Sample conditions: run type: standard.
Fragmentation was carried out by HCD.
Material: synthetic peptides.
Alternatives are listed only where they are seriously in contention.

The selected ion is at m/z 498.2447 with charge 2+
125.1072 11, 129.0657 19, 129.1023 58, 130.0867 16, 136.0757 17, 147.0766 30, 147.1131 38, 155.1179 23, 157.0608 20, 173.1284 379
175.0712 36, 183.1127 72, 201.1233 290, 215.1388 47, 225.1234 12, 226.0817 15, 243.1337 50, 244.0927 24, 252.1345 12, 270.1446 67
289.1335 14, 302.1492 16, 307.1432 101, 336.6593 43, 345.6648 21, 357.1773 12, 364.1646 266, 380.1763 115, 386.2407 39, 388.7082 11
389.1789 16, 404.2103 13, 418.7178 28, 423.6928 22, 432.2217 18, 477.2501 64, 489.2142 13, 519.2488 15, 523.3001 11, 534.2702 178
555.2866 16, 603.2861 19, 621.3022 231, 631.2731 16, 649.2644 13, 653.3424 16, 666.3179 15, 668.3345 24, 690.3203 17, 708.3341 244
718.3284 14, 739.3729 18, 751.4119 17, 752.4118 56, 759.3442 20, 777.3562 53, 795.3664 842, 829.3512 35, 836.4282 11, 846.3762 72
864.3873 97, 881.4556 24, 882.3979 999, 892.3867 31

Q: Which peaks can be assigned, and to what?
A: 147.1131 y(1); 307.1432 y(2); 364.1646 y(3); 477.2501 y(4); 534.2702 y(5); 621.3022 y(6); 708.3341 y(7); 795.3664 y(8); 882.3979 y(9); 201.1233 b(2); 129.1023 y(1)-H2O; 130.0867 y(1)-NH3; 289.1335 y(2)-H2O; 603.2861 y(6)-H2O; 302.1492 y(6)-H2O 2+; 690.3203 y(7)-H2O; 345.6648 y(7)-H2O 2+; 777.3562 y(8)-H2O; 389.1789 y(8)-H2O 2+; 864.3873 y(9)-H2O; 183.1127 b(2)-H2O; 270.1446 b(3)-H2O; 357.1773 b(4)-H2O; 173.1284 a(2); 147.0766 int SS-CO; 157.0608 int SS-H2O; 175.0712 int SS

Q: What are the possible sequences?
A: ISSSSGLGC(+57.02)K
P(correct): 99%

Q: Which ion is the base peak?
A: The ion at m/z 882.3979 is y(9), corresponding to the last 9 residues (SSSSGLGCK), charge 1+.

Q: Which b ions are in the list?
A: b2.

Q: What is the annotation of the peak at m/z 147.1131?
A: m/z 147.1131: y(1), the last residue (K), charge 1+.